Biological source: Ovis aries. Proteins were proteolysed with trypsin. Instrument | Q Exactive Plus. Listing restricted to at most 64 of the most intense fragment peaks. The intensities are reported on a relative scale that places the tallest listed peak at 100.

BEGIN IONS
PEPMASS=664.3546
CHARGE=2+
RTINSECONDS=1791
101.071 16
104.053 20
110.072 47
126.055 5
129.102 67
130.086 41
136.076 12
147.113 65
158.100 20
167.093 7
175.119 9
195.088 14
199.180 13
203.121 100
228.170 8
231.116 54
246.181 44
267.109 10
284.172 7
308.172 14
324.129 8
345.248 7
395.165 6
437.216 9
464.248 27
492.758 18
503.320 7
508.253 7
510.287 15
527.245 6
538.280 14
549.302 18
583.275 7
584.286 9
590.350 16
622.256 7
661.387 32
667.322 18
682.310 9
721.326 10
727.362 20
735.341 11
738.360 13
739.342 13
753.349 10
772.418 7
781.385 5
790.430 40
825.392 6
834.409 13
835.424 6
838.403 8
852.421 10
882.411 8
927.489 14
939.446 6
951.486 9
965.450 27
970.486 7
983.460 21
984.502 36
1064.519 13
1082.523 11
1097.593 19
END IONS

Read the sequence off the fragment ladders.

Taking the precursor at m/z 664.3546 with its charge of 2+, we get a neutral mass of 1326.695 Da.

y ions: C-terminus first, starting mass water plus a proton (19.018):
y1 147.113: +128.095 = K
y2 246.181: +99.068 = V
y3 345.248: +99.067 = V
y5 503.320: +158.072 = a gap consistent with A + S, or G + T
y6 590.350: +87.030 = S
y7 661.387: +71.037 = A
y8 790.430: +129.043 = E
y9 927.489: +137.059 = H
y10 984.502: +57.013 = G
y11 1097.593: +113.091 = L/I
Mass difference, last y ion to MH+: 230.11 = a gap consistent with E + T, or M + V

Stepping through the b ions from the N-terminus, beginning from a proton (1.007):
b2 231.116: +230.109 = a gap consistent with E + T, or M + V
b 538.280: +307.164 = a gap, not read here
b 667.322: +129.042 = E
b 738.360: +71.038 = A
b 825.392: +87.032 = S
b 882.411: +57.019 = G
b 983.460: +101.049 = T
b 1082.523: +99.063 = V
From the last b ion to the whole peptide (MH+ - H2O): 227.17 = a gap consistent with K + V

What the steps support is [gap 230.109]LGHEASGTVVK; they leave the rest open. Read L as L or I.

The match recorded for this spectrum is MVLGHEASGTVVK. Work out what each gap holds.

230.109 Da is MV, whose residues add up to 230.109.
Calculated mass 1326.697 Da; observed 1326.695 Da.

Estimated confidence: very strong, 99%
Assigned peaks: imm(M) at 104.053; imm(H) at 110.072; y1-18 at 129.102; y1-17 at 130.086; y1 at 147.113; int GH-28 at 167.093; int GH at 195.088; a2 at 203.121; y2-18 at 228.170; b2 at 231.116; y2 at 246.181; int HE at 267.109; int LGH at 308.172; int GHE at 324.129; y3 at 345.248; int GHEA at 395.165; int LGHE at 437.216; y9(2+) at 464.248; y10(2+) at 492.758; y5 at 503.320; a5 at 510.287; b5 at 538.280; y11(2+) at 549.302; y6 at 590.350; y7 at 661.387; b6 at 667.322; b7 at 738.360; y8-18 at 772.418; y8 at 790.430; b8 at 825.392; b9 at 882.411; y9 at 927.489; b10-18 at 965.450; b10 at 983.460; y10 at 984.502; b11-18 at 1064.519; b11 at 1082.523; y11 at 1097.593